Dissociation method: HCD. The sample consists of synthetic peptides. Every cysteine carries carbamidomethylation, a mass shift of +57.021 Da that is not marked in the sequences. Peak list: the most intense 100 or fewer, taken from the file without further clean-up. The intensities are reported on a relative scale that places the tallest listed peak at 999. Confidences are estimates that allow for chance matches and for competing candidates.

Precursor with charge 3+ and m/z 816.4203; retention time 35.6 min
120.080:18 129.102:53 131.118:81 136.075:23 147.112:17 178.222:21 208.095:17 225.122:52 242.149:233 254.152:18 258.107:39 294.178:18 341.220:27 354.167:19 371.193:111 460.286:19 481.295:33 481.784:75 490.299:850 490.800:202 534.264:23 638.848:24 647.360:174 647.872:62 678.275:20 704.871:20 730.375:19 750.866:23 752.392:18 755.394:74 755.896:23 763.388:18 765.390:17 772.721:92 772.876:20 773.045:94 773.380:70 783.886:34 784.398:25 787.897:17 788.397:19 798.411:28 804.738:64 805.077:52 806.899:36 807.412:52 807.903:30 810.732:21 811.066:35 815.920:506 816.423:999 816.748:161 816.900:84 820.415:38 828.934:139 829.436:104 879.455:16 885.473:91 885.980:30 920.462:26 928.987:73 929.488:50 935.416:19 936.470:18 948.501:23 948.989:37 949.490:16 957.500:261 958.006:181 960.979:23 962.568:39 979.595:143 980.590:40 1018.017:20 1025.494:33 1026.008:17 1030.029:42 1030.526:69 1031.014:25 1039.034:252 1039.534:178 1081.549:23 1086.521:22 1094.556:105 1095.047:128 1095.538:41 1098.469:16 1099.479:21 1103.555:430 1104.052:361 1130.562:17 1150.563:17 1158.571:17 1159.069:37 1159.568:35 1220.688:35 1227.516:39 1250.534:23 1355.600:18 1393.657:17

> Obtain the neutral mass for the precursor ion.
2446.239 Da [(m/z − 1.00728) × 3].

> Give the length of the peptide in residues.
Residues: 21.

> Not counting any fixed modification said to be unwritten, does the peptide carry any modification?
No.

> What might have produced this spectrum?
LQEYGSIFTDAQDPGLQRRPR, probability 99%

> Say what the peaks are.
979.595 (y8+) | 490.299 (y8++) | 647.360 (y11++) | 704.871 (y12++) | 755.394 (y13++) | 828.934 (y14++) | 885.473 (y15++) | 928.987 (y16++) | 957.500 (y17++) | 1039.034 (y18++) | 1103.555 (y19++) | 242.149 (b2+) | 371.193 (b3+) | 534.264 (b4+) | 962.568 (y8-NH3+) | 481.784 (y8-NH3++) | 638.848 (y11-NH3++) | 820.415 (y14-NH3++) | 948.501 (y17-H2O++) | 948.989 (y17-NH3++) | 1030.029 (y18-H2O++) | 1030.526 (y18-NH3++) | 1094.556 (y19-H2O++) | 1158.571 (y20-H2O++) | 1159.069 (y20-NH3++) | 225.122 (b2-NH3+) | 354.167 (b3-NH3+) | 920.462 (b8-H2O+) | 810.732 (p-NH3+++) | 816.423 (p+++) | 258.107 (internal QE) | 120.080 (F immonium) | 136.075 (Y immonium) | 490.800 (y8++ isotope) | 755.896 (y13++ isotope) | 811.066 (p-NH3+++ isotope) | 829.436 (y14++ isotope) | 885.980 (y15++ isotope) | 929.488 (y16++ isotope) | 949.490 (y17-NH3++ isotope) | 958.006 (y17++ isotope) | 980.590 (y8+ isotope) | 1039.534 (y18++ isotope) | 1104.052 (y19++ isotope) | 1159.568 (y20-NH3++ isotope)

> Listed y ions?
y8, y11, y12, y13, y14, y15, y16, y17, y18 and y19.